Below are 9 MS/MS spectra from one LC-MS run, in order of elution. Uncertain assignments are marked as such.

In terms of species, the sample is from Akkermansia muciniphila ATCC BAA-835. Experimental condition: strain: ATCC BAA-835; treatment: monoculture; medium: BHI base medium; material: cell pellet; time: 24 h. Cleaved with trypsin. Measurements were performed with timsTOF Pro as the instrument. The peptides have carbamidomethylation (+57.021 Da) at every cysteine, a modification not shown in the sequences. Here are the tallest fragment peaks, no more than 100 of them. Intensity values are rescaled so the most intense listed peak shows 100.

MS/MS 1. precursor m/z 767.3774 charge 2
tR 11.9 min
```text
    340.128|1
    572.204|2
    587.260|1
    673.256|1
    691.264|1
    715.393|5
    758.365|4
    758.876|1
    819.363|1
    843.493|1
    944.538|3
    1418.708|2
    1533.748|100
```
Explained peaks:
| m/z | ion |
|---|---|
| 572.204 | b6-H2O |
| 587.260 | b11^2 |
| 673.256 | b7-H2O |
| 691.264 | b7 |
| 715.393 | y6 |
| 758.365 | p-H2O^2 |
| 758.876 | p-NH3^2 |
| 819.363 | b8 |
| 843.493 | y7 |
| 944.538 | y8 |
| 1418.708 | y13 |
| 1533.748 | p |
Putative IDs:
1) N[Deamidated]GGSSWTKPQEITK - 0.85
Backbone bonds with an ion: 5 of 13; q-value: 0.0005; Residues whose order the peaks leave open: G2-W6, P9-E11, I12-K14

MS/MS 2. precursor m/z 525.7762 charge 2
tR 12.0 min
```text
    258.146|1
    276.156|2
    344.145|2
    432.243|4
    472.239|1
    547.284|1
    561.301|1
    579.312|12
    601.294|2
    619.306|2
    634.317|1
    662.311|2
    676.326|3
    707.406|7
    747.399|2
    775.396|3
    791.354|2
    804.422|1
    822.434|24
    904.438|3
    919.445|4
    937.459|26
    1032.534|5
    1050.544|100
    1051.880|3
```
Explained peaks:
| m/z | ion |
|---|---|
| 258.146 | y2-H2O |
| 276.156 | y2 |
| 344.145 | b3 |
| 432.243 | y4 |
| 472.239 | b4 |
| 561.301 | y5-H2O |
| 579.312 | y5 |
| 601.294 | b5-H2O |
| 619.306 | b5 |
| 676.326 | b6 |
| 707.406 | y6 |
| 747.399 | a7 |
| 775.396 | b7 |
| 804.422 | y7-H2O |
| 822.434 | y7 |
| 904.438 | b8 |
| 919.445 | y8-H2O |
| 937.459 | y8 |
| 1050.544 | p |
Putative IDs:
1) LDDKFGVEK - 0.99
Backbone bonds with an ion: 8 of 8; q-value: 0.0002; Residues whose order the peaks leave open: none

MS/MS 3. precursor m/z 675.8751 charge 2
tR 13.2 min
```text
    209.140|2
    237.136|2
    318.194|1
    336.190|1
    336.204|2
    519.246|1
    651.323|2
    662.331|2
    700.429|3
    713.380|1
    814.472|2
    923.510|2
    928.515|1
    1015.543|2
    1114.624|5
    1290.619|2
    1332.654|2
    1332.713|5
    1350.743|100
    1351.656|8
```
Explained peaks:
| m/z | ion |
|---|---|
| 209.140 | a2 |
| 237.136 | b2 |
| 318.194 | b3-H2O |
| 336.204 | b3 |
| 651.323 | b6 |
| 700.429 | y6 |
| 814.472 | y7 |
| 928.515 | y8 |
| 1015.543 | y9 |
| 1114.624 | y10 |
| 1350.743 | p |
Putative IDs:
1) HVVSNNPTLLTR - 0.90
Backbone bonds with an ion: 5 of 11; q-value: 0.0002; Residues whose order the peaks leave open: H1-V2, P7-R12

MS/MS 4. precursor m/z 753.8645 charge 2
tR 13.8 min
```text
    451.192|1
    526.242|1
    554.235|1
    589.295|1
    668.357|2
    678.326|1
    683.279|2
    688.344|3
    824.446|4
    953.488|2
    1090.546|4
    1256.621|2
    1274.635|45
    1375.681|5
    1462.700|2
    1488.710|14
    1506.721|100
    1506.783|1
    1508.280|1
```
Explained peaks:
| m/z | ion |
|---|---|
| 451.192 | int PSHE |
| 526.242 | a5 |
| 554.235 | b5 |
| 589.295 | y11^2 |
| 668.357 | y6 |
| 683.279 | b6 |
| 688.344 | y13^2 |
| 824.446 | y8 |
| 953.488 | y9 |
| 1090.546 | y10 |
| 1256.621 | y12-H2O |
| 1274.635 | y12 |
| 1375.681 | y13 |
| 1506.721 | p |
Putative IDs:
1) MTPSHEGVASYLSK - 0.99
Backbone bonds with an ion: 7 of 13; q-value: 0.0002; Residues whose order the peaks leave open: G7-V8, A9-K14

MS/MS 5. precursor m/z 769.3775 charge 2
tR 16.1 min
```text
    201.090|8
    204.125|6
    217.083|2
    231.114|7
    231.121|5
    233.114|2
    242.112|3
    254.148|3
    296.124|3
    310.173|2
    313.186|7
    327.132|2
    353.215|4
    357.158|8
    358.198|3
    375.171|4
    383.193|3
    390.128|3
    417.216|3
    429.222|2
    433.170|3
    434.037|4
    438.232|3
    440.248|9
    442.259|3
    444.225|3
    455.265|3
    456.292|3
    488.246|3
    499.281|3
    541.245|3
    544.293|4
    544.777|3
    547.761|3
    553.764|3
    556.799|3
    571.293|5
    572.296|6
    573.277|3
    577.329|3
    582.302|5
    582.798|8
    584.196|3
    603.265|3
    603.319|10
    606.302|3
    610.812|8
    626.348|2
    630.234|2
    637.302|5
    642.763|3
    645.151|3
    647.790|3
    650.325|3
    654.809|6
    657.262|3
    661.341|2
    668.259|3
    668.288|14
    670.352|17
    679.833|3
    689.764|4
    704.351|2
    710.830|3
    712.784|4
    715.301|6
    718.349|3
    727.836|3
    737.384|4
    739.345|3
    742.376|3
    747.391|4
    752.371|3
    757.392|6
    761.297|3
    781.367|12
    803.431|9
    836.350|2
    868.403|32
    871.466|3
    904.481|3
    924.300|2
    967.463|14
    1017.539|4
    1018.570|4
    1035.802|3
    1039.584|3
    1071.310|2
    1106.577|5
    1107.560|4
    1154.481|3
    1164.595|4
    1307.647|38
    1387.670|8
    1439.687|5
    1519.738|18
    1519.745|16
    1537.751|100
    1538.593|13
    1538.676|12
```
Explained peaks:
| m/z | ion |
|---|---|
| 231.114 | b2 |
| 242.112 | int SGP |
| 254.148 | int GPV |
| 310.173 | y2 |
| 357.158 | b4-H2O |
| 375.171 | b4 |
| 438.232 | y3 |
| 571.293 | b6 |
| 582.302 | y10^2 |
| 610.812 | y11^2 |
| 668.288 | y5 |
| 670.352 | b7 |
| 710.830 | y13-H2O^2 |
| 757.392 | b8 |
| 781.367 | y6 |
| 868.403 | y7 |
| 967.463 | y8 |
| 1307.647 | y12 |
| 1537.751 | p |
Putative IDs:
1) VMSGPVVSIN[Deamidated]DQYK - 0.95
Backbone bonds with an ion: 9 of 13; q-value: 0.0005; Residues whose order the peaks leave open: V1-M2, P5-V6, N10-D11, Y13-K14

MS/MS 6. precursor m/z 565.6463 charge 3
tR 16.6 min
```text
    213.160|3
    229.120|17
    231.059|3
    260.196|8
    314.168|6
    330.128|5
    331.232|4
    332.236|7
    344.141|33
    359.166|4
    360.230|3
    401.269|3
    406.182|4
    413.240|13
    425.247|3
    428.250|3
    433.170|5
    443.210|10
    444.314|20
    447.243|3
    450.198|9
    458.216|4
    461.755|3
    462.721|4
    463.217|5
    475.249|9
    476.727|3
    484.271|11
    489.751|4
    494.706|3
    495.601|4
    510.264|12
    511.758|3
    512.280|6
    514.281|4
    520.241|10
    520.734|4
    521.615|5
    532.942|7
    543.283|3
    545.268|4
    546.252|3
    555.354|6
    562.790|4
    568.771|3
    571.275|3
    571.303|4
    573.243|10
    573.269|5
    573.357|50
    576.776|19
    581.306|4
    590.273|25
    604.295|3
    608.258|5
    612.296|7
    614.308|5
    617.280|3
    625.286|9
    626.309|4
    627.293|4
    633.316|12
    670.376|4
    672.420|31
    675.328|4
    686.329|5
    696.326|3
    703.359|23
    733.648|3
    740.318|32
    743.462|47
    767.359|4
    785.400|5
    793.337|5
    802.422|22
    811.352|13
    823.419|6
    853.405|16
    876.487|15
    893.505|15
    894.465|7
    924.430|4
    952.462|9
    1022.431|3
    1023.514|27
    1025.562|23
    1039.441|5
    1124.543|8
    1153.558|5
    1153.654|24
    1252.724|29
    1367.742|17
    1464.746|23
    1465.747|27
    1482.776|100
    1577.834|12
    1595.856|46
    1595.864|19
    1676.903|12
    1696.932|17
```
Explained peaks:
| m/z | ion |
|---|---|
| 213.160 | b2 |
| 231.059 | int DD |
| 260.196 | y2 |
| 314.168 | int EIA |
| 330.128 | int DDV |
| 331.232 | y3 |
| 344.141 | int LDD |
| 413.240 | int AVEI |
| 443.210 | b4 |
| 444.314 | y4 |
| 555.354 | y5-H2O |
| 573.357 | y5 |
| 626.309 | b12^2 |
| 670.376 | b6 |
| 672.420 | y6 |
| 743.462 | y7 |
| 952.462 | b9 |
| 1023.514 | b10 |
| 1025.562 | y10 |
| 1153.654 | y11 |
| 1252.724 | y12 |
| 1367.742 | y13 |
| 1464.746 | y14-H2O |
| 1465.747 | y14-NH3 |
| 1482.776 | y14 |
| 1577.834 | y15-H2O |
| 1595.864 | y15 |
Putative IDs:
1) VLDDVKD[Dehydrated]NAAVEIAIK - 0.35

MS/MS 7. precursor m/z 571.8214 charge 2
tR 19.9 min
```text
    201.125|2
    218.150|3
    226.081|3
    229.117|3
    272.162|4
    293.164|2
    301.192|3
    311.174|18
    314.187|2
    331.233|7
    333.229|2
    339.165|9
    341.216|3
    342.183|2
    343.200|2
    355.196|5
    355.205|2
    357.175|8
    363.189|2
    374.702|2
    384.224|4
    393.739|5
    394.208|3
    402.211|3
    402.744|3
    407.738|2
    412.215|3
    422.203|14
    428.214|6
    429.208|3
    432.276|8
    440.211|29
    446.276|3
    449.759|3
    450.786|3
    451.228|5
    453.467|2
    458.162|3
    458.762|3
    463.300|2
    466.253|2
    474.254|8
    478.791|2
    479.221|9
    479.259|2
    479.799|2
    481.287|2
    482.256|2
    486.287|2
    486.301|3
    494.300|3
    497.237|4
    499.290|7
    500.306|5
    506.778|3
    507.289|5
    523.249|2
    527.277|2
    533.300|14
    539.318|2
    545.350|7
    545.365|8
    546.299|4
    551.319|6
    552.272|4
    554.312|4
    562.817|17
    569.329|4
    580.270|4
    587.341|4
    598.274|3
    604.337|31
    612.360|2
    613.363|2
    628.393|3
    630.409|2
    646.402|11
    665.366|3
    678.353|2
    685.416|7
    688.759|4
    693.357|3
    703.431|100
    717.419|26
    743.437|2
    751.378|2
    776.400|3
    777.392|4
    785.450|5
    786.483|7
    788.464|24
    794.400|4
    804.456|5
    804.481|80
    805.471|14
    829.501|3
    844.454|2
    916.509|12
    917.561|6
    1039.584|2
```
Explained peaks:
| m/z | ion |
|---|---|
| 201.125 | y2-NH3 |
| 218.150 | y2 |
| 226.081 | b3 |
| 272.162 | int GLT |
| 331.233 | y3 |
| 339.165 | b4 |
| 393.739 | y8-H2O^2 |
| 402.744 | y8^2 |
| 412.215 | a5 |
| 422.203 | b5-H2O |
| 432.276 | y4 |
| 440.211 | b5 |
| 478.791 | y10-H2O^2 |
| 479.221 | b6-H2O |
| 497.237 | b6 |
| 545.365 | y5 |
| 562.817 | p-H2O^2 |
| 580.270 | b7-H2O |
| 598.274 | b7 |
| 628.393 | y6-H2O |
| 646.402 | y6 |
| 685.416 | y7-H2O |
| 693.357 | b8-H2O |
| 703.431 | y7 |
| 794.400 | b9-H2O |
| 804.481 | y8 |
| 917.561 | y9 |
Putative IDs:
1) AN[Ammonia-loss]GLTGTLTLAK - 0.70

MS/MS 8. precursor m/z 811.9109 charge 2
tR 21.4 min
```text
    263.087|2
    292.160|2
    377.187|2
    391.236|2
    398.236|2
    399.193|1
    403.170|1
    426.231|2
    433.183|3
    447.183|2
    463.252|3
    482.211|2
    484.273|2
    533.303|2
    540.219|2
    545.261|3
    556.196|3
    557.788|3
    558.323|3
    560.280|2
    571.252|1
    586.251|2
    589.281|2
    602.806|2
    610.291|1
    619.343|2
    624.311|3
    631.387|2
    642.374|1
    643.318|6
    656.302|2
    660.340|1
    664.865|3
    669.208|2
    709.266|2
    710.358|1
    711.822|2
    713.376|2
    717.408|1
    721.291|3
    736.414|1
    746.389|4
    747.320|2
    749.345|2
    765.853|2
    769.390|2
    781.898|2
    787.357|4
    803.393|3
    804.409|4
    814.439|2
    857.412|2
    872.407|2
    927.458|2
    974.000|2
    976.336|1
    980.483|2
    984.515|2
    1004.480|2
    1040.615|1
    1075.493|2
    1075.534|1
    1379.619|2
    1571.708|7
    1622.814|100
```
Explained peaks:
| m/z | ion |
|---|---|
| 391.236 | b3 |
| 433.183 | y3 |
| 619.343 | b5 |
| 643.318 | y5 |
| 803.393 | p-NH3^2 |
| 857.412 | y7 |
| 1004.480 | y8 |
| 1622.814 | p |
Putative IDs:
1) YKVDLFDVPLHYN - 0.55

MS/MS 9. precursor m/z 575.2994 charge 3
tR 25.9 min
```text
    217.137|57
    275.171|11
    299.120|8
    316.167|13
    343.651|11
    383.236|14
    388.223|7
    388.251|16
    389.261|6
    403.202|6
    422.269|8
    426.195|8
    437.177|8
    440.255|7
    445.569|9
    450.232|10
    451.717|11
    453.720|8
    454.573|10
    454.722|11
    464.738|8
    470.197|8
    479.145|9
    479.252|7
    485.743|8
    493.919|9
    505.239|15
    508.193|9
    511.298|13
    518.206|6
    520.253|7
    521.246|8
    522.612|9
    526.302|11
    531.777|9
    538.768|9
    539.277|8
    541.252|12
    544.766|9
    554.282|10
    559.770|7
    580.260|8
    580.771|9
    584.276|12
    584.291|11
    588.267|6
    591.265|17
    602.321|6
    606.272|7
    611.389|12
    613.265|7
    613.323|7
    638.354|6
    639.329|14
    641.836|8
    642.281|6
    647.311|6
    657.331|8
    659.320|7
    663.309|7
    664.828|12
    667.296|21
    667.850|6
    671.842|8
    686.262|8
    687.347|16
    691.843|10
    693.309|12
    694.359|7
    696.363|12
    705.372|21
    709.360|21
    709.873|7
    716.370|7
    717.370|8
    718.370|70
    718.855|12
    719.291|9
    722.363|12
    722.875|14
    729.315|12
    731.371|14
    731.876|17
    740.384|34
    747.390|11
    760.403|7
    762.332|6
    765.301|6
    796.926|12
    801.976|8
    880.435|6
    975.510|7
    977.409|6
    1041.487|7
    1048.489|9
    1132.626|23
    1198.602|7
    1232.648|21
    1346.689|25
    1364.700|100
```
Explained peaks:
| m/z | ion |
|---|---|
| 217.137 | a2 |
| 275.171 | y3 |
| 316.167 | b3 |
| 388.251 | y4 |
| 485.743 | y9^2 |
| 526.302 | b5 |
| 541.252 | y5 |
| 696.363 | y13-NH3^2 |
| 731.371 | y14-H2O^2 |
| 731.876 | y14-NH3^2 |
| 740.384 | y14^2 |
| 796.926 | y15^2 |
| 1198.602 | y11 |
Putative IDs:
1) MIAPIIDQLSTELAGK plus an aluminium ion in place of three protons (+23.958 Da), site not determined - 0.90